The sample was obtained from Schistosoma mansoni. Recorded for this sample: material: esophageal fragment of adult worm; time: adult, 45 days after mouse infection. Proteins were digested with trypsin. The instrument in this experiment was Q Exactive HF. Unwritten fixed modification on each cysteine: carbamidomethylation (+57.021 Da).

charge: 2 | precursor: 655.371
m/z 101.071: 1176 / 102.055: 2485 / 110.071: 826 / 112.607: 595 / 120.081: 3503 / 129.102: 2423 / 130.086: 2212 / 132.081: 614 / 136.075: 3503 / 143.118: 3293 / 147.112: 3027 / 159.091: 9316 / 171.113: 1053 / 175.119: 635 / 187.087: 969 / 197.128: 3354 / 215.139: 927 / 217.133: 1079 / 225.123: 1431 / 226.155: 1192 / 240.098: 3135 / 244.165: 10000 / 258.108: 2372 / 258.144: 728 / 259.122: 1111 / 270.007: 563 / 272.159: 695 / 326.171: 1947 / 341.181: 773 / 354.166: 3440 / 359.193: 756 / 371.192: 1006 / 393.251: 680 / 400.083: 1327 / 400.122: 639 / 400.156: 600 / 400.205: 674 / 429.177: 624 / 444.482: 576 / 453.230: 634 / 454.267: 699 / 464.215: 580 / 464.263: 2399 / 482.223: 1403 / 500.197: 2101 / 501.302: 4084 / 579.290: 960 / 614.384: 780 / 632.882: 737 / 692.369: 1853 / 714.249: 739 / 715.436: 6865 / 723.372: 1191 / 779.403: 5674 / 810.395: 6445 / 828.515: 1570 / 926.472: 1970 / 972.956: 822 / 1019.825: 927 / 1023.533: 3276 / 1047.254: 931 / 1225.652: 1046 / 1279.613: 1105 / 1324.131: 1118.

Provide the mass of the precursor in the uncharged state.
Subtract 1.00728 from the m/z and multiply the result by 2: 1308.727 Da.

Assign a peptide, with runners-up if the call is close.
(pyro)-QLEQITLGSIPK
Match probability: 0.99

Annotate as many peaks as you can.
101.071  imm. Q
102.055  imm. E
129.102  y1-18
130.086  y1-17
147.112  y1
197.128  a2
225.123  b2
226.155  y2-18
244.165  y2
258.144  int. LGS
272.159  int. TLG
326.171  a3
354.166  b3
359.193  int. TLGS
371.192  int. LEQ
464.215  b4-18
482.223  b4
501.302  y5
614.384  y6
715.436  y7
828.515  y8
Probably mixed in: GIDPFSLDAFAR, charge 2, m/z 654.83; its peaks: b2 171.113, y1 175.119, y4 464.263, y5 579.290, y6 692.369, y7 779.403, y8 926.472